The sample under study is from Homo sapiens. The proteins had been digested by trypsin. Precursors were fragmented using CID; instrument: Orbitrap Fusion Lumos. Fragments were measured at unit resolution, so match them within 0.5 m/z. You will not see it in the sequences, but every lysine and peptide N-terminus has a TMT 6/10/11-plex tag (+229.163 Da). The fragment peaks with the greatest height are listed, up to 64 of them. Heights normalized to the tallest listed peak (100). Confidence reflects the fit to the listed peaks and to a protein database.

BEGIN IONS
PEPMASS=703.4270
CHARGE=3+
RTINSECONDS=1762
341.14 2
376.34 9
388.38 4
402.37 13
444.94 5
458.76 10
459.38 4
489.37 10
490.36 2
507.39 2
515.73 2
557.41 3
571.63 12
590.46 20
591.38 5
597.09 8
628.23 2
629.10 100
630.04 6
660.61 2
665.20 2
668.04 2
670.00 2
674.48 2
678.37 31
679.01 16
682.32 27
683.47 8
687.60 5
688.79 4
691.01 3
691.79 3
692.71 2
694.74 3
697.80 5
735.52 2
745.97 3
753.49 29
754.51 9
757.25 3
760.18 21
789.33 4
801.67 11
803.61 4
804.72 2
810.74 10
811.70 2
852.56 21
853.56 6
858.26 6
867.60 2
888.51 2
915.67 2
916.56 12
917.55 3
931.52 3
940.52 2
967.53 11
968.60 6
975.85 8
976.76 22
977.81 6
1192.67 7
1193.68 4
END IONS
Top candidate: KSELPQDVYTIK
Certainty: very high
Other contenders: none
Formula: C88[13C]12H165N18[15N]3O27
Mass error: +4.5 ppm
Intensity explained: 68%
Bond coverage: 9 of 11
Protein: Serine/threonine-protein phosphatase 2A 56 kDa regulatory subunit delta isoform (PPP2R5D, Q14738)
Protein positions: 572-583
Taxon: Homo sapiens
Interpreted peaks: 376.34: y(1), 402.37: b(3)++, 458.76: b(4)++, 489.37: y(2), 490.36: y(2) isotope, 571.63: b(6)++, 590.46: y(3), 591.38: y(3) isotope, 597.09: y(8)++, 629.10: b(7)++, 674.48: b(2), 678.37: b(8)++, 753.49: y(4), 754.51: y(4) isotope, 760.18: b(9)++, 801.67: b(10)-H2O++, 803.61: b(3), 804.72: b(3) isotope, 810.74: b(10)++, 852.56: y(5), 853.56: y(5) isotope, 916.56: b(4), 917.55: b(4) isotope, 967.53: y(6), 968.60: y(6) isotope, 1192.67: y(8), 1193.68: y(8) isotope